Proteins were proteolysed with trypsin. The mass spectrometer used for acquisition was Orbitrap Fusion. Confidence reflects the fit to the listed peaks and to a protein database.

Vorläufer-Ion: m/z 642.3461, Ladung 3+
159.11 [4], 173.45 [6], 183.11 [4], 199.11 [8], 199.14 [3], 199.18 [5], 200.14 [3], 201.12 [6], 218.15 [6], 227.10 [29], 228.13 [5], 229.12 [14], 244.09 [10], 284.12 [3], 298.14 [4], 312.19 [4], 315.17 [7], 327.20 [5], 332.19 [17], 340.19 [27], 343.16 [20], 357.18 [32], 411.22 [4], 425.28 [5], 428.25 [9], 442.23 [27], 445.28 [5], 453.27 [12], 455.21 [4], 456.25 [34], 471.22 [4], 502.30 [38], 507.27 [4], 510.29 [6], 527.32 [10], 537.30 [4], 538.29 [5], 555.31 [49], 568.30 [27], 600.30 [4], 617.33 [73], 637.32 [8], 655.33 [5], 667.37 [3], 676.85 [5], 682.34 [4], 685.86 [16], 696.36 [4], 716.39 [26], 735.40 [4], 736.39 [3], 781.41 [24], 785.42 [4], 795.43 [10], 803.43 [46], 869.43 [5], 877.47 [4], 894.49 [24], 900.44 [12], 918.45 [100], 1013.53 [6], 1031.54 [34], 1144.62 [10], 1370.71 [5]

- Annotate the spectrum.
  199.11 -> internal PE-CO | 199.14 -> internal VV | 200.14 -> y2-H2O+ | 201.12 -> a2+ | 218.15 -> y2+ | 227.10 -> internal PE | 228.13 -> internal QV | 229.12 -> b2+ | 244.09 -> internal DQ | 315.17 -> y3-NH3+ | 327.20 -> internal QVV | 332.19 -> y3+ | 340.19 -> internal PEI | 343.16 -> internal DQV | 357.18 -> b3+ | 428.25 -> y4-NH3+ | 442.23 -> internal DQVV | 445.28 -> y4+ | 453.27 -> internal PEII | 456.25 -> b4+ | 502.30 -> y5+ | 507.27 -> y10-H2O++ | 527.32 -> a5+ | 537.30 -> b5-H2O+ | 555.31 -> b5+ | 568.30 -> internal PEIID | 600.30 -> y6-NH3+ | 617.33 -> y6+ | 655.33 -> internal PEIIDS | 676.85 -> y13-H2O++ | 685.86 -> y13++ | 716.39 -> y7+ | 735.40 -> y14++ | 781.41 -> b7+ | 785.42 -> y8-H2O+ | 803.43 -> y8+ | 877.47 -> b8-NH3+ | 894.49 -> b8+ | 900.44 -> y9-H2O+ | 918.45 -> y9+ | 1013.53 -> y10-H2O+ | 1031.54 -> y10+ | 1144.62 -> y11+ | 1370.71 -> y13+

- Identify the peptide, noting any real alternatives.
  IDQVVPEIIDSVDGLNAK
ID confidence: high, 99%
Could also be: none found

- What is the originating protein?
  Aldehyde-alcohol dehydrogenase (adhE, A0A3E2V859, Enterocloster citroniae), residues 5 to 22.